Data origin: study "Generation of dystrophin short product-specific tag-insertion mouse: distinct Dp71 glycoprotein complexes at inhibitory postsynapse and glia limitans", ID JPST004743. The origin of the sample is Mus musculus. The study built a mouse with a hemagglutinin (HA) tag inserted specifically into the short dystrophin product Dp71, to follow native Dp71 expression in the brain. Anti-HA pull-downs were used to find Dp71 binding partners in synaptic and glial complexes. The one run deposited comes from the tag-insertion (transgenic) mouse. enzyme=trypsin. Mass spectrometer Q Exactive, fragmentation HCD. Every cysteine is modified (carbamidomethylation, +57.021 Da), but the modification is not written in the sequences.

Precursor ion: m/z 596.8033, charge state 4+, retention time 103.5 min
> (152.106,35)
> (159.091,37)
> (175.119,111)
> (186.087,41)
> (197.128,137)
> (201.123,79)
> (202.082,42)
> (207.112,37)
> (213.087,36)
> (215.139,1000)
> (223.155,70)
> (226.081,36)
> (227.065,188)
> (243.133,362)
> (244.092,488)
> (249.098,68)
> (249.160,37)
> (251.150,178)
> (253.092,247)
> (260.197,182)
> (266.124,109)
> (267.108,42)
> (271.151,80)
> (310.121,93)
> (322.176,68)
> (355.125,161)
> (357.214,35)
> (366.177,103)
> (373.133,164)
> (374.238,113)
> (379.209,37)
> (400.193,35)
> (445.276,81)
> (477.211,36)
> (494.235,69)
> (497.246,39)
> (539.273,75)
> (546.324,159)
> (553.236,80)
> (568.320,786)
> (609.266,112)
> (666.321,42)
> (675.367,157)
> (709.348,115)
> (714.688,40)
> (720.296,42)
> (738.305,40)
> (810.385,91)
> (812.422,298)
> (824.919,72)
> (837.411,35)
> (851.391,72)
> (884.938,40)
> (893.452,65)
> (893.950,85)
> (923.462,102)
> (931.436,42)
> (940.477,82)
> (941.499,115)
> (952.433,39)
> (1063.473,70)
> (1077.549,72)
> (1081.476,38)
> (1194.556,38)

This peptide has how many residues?
20 residues in total.

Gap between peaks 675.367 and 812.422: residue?
The observed gap, 137.055, agrees with the residue mass of histidine (H), 137.059.

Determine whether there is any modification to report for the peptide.
No, nothing to report.

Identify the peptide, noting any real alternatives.
LEDQLHDLTELHQHETANLK
Estimated probability: 0.99

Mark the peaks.
260.197	y2
374.238	y3
445.276	y4
546.324	y5
675.367	y6
812.422	y7
940.477	y8
1077.549	y9
539.273	y9++
824.919	y14++
893.452	y15++
714.688	y18+++
243.133	b2
851.391	b7
1194.556	b10
357.214	y3-NH3
923.462	y8-NH3
884.938	y15-NH3++
215.139	a2
355.125	int(EDQ-H2O)
366.177	int(LHD)
373.133	int(EDQ)
379.209	int(QLH)
494.235	int(DQLH)
893.950	y15++ isotope

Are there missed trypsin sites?
None were missed.

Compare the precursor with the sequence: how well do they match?
The theoretical value, m/z 596.8015, yields a relative error of +3.1 ppm.

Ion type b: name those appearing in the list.
b2, b7 and b10.

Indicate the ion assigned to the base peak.
The signal at m/z 215.139 is annotated a2: the first 2 residues (LE), charge 1+, minus CO.